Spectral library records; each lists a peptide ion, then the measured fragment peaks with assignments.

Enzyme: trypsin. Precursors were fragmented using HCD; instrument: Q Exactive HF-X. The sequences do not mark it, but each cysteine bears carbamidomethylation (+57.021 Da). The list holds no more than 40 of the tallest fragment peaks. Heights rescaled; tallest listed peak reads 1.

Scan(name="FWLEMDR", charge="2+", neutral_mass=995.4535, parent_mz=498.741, mz=[120.083, 129.104, 130.067, 130.088, 132.083, 147.094, 147.115, 155.120, 159.094, 173.131, 175.089, 175.121, 183.115, 183.152, 185.095, 187.089, 200.142, 201.126, 211.147, 229.158, 243.136, 267.153, 271.180, 273.123, 295.148, 306.164, 324.234, 334.159, 404.165, 421.193, 480.343, 481.319, 550.237, 602.360, 624.343, 663.322, 701.431, 737.427, 768.405, 849.401], intensity=[0.67, 0.05, 0.04, 0.04, 0.08, 0.04, 0.07, 0.03, 0.12, 0.04, 0.62, 0.37, 0.04, 0.04, 0.06, 0.13, 0.17, 0.08, 0.06, 0.04, 0.03, 0.09, 0.07, 0.04, 0.05, 0.40, 0.03, 0.26, 0.04, 0.13, 0.03, 0.14, 0.30, 0.04, 0.04, 1.00, 0.06, 0.03, 0.08, 0.16], annotation=["imm(F)", "", "", "", "", "", "", "", "imm(W)", "", "", "y1", "", "", "", "", "", "", "", "", "int LE", "", "", "y2-NH3", "", "a2", "", "b2", "y3-NH3", "y3", "", "", "y4", "", "", "y5", "", "", "", "y6"])
Chance of being right: 99%

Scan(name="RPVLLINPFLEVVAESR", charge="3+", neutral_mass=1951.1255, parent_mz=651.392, mz=[120.082, 136.077, 175.122, 183.152, 201.126, 211.147, 217.137, 229.159, 245.131, 262.153, 272.175, 296.201, 300.925, 312.159, 403.771, 452.297, 462.236, 505.281, 511.837, 561.306, 570.297, 570.802, 579.403, 584.802, 585.779, 593.309, 593.805, 597.317, 606.322, 620.307, 633.308, 641.825, 642.315, 660.375, 692.488, 789.418, 806.535, 877.471, 902.507, 1050.669], intensity=[0.05, 0.06, 0.03, 0.03, 0.06, 0.03, 0.08, 0.09, 0.04, 0.05, 0.32, 0.03, 0.10, 0.04, 0.07, 0.07, 0.08, 0.05, 0.03, 0.15, 0.03, 0.20, 0.06, 0.12, 0.03, 0.04, 0.16, 0.07, 0.35, 0.04, 0.13, 0.08, 1.00, 0.08, 0.05, 0.15, 0.23, 0.03, 0.12, 0.05], annotation=["imm(F)", "", "y1", "", "", "", "", "", "y2-NH3", "y2", "", "", "", "", "b7^2", "b8^2", "y4", "", "", "y5", "", "", "b5", "", "", "", "", "", "", "", "", "", "", "y6", "b6", "y7", "b7", "", "y8", "b9"])
Chance of being right: 99%

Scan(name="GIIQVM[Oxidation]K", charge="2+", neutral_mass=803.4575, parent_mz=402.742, mz=[110.073, 120.083, 129.104, 130.088, 136.078, 143.120, 147.115, 157.136, 166.064, 171.115, 175.121, 185.131, 197.132, 200.142, 201.126, 215.141, 218.153, 230.154, 242.153, 251.153, 288.207, 294.152, 304.166, 317.688, 329.225, 393.222, 433.210, 440.257, 457.284, 503.272, 504.256, 521.283, 561.324, 562.326, 570.369, 634.368, 675.411, 691.365, 704.437, 798.481], intensity=[0.12, 0.28, 0.40, 0.14, 0.19, 1.00, 0.31, 0.10, 0.06, 0.19, 0.46, 0.11, 0.09, 0.07, 0.09, 0.06, 0.39, 0.06, 0.13, 0.13, 0.11, 0.17, 0.06, 0.09, 0.07, 0.23, 0.06, 0.07, 0.07, 0.08, 0.13, 0.19, 0.06, 0.10, 0.23, 0.30, 0.08, 0.08, 0.05, 0.09], annotation=["", "", "y1-H2O", "y1-NH3", "", "a2", "y1", "", "", "b2", "", "", "", "", "", "", "", "y2-CH4SO", "int IQ", "", "", "y2", "", "y5^2", "y3-CH4SO", "y3", "", "", "y4-CH4SO", "y4-H2O", "y4-NH3", "y4", "", "", "y5-CH4SO", "y5", "", "", "", ""])
Chance of being right: 99%